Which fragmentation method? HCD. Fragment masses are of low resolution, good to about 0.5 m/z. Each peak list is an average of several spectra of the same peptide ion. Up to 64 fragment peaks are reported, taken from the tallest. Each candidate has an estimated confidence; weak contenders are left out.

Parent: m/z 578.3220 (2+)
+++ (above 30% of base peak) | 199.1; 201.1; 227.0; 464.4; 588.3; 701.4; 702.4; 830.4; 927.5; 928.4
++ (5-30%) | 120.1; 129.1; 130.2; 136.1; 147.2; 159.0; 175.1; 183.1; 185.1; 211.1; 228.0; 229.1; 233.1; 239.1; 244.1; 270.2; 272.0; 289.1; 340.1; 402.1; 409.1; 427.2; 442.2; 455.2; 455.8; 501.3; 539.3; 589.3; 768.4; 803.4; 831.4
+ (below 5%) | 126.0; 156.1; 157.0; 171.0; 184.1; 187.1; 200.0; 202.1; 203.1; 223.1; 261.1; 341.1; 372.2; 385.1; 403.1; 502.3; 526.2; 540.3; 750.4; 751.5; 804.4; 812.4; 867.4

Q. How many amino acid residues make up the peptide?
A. Residue count: 10.

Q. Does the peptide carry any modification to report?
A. No, none.

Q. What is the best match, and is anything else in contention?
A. EVPELSVINR (0.99)

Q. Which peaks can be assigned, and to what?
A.
  464.4 y8++
  701.4 y6
  588.3 y5
  927.5 y8
  201.1 a2
  830.4 y7
  702.4 y6 iso1
  928.4 y8 iso1
  831.4 y7 iso1
  211.1 b2-H2O
  402.1 y3
  501.3 y4
  589.3 y5 iso1
  175.1 y1
  455.2 b4
  229.1 b2
  272.0 y2-NH3
  289.1 y2
  427.2 a4
  385.1 y3-NH3
  812.4 y7-H2O
  867.4 b8
  403.1 y3 iso1
  502.3 y4 iso1

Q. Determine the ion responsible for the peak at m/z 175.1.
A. Peak m/z 175.1 -> y1: the last residue (R), charge 1+.

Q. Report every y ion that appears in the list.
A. y1, y2, y3, y4, y5, y6, y7 and y8.

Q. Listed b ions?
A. b2, b4 and b8.